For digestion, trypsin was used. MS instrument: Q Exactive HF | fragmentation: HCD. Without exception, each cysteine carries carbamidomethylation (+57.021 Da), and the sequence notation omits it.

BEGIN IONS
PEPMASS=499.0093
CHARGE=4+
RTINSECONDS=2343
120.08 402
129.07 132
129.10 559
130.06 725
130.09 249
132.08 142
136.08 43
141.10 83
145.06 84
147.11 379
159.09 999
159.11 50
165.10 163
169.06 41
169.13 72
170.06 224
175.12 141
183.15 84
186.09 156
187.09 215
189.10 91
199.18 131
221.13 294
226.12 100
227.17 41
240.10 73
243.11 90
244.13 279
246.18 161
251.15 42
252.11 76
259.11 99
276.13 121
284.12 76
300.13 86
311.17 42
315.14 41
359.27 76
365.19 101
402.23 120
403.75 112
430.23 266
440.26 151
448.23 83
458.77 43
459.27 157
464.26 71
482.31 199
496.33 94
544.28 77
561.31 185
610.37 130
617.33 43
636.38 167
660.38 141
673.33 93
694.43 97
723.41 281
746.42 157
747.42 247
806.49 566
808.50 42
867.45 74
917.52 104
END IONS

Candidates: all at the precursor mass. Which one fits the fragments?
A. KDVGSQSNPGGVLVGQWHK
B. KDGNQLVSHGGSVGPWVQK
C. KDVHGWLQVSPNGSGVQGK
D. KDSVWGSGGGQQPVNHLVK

D, i.e. KDSVWGSGGGQQPVNHLVK.

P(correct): 99%
Fragment assignments:
y1-H2O+	129.10
y1-NH3+	130.09
y1+	147.11
immonium W	159.09
b2-H2O+	226.12
GGQ internal	243.11
b2+	244.13
y2+	246.18
GSGG internal	259.11
GGGQ internal	300.13
PVN internal	311.17
y3+	359.27
NHL internal	365.19
a4+	402.23
y7++	403.75
b4+	430.23
PVNH internal	448.23
y8-NH3++	459.27
VNHL internal	464.26
y4+	496.33
PVNHL internal	561.31
y5+	610.37
y12++	617.33
PVNHLV internal	660.38
b6+	673.33
y7+	806.49
y8-NH3+	917.52